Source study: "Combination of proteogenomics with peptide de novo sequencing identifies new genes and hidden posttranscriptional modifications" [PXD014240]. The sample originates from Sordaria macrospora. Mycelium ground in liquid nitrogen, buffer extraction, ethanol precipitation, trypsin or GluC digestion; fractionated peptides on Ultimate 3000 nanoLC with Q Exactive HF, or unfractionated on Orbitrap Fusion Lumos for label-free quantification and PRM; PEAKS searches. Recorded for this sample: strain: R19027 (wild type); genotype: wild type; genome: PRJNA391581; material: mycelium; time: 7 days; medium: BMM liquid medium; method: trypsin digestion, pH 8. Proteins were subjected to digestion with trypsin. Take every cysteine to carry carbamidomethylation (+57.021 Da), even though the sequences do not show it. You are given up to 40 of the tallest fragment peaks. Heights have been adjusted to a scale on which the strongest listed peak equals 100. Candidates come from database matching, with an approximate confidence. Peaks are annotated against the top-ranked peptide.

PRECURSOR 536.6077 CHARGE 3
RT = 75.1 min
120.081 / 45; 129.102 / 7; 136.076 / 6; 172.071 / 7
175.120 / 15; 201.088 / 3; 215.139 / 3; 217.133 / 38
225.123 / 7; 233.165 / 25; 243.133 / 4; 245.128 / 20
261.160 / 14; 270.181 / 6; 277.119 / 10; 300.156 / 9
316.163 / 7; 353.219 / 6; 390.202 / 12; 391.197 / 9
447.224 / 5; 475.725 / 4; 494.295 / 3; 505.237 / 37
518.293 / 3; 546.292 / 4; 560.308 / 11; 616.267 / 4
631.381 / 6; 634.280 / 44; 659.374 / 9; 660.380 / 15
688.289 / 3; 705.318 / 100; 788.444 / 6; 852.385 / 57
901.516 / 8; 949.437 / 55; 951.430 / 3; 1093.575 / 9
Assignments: F immonium 120.081; y1 175.120; internal-AE 201.088; internal-EL-28 215.139; internal-PF-28 217.133; internal-EL-18 225.123; a2 233.165; internal-EL 243.133; internal-PF 245.128; b2 261.160; internal-LGV 270.181; internal-FE 277.119; internal-ELG 300.156; internal-PFA 316.163; b3 390.202; y3 391.197; internal-FELG 447.224; y4 505.237; b5 560.308; y5-18 616.267; a6 631.381; y5 634.280; b6 659.374; y6-17 688.289; y6 705.318; y7 852.385; y8 949.437
Call: LFELGVPFAENSER
Posterior probability: 0.99
Theoretical neutral mass: 1606.7991 Da
Error: +1.3 ppm
Matched intensity: 87%
Bond coverage: 10 of 13
Organism: Sordaria macrospora
Residues whose order the peaks leave open: L1-F2, L4-G5, S12-E13